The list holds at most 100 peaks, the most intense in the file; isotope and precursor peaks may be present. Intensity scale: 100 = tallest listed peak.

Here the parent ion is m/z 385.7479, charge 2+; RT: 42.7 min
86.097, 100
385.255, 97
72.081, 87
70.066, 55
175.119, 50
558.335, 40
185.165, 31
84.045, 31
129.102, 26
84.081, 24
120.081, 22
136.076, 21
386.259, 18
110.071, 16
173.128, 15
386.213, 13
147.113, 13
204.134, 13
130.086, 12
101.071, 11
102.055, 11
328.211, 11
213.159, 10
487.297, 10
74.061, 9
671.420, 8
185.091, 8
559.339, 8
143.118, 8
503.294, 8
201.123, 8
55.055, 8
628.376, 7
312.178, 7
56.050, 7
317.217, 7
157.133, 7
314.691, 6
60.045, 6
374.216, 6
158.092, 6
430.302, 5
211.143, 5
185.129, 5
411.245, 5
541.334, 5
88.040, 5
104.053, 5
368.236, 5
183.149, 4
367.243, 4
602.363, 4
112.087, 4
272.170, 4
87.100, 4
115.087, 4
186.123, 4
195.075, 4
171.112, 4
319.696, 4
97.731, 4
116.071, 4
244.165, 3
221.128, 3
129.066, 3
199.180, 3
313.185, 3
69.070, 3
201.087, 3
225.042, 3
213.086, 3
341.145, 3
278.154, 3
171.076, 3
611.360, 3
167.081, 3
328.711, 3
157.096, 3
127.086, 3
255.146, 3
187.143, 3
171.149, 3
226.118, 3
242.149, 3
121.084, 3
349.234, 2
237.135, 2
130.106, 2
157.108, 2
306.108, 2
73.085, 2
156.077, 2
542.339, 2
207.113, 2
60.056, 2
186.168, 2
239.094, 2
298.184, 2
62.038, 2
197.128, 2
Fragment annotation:
ion	m/z
y1 +R	175.12
y3 +QA	374.22
y4 +L	487.30
y5 +A	558.34
y6 +L	671.42
b2 +VL	213.16
y1-H2O	157.11
y1-NH3	158.09
a2	185.17
int ALQ	313.19
imm(V)	72.08
imm(Q-NH3)	84.05
imm(L/I)	86.10
imm(Q)	101.07
imm(R-NH3)	112.09
imm(V) isotope	73.09
imm(L/I) isotope	87.10
a2 isotope	186.17
y5 isotope	559.34
Potential peptides:
1. VLALQAR 50%
2. VLAIQAR 50%
Measured neutral mass: 769.481 Da

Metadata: Sample source (organism): Mus musculus. Cleaved with trypsin. How were the spectra acquired? On Q Exactive Plus, using HCD.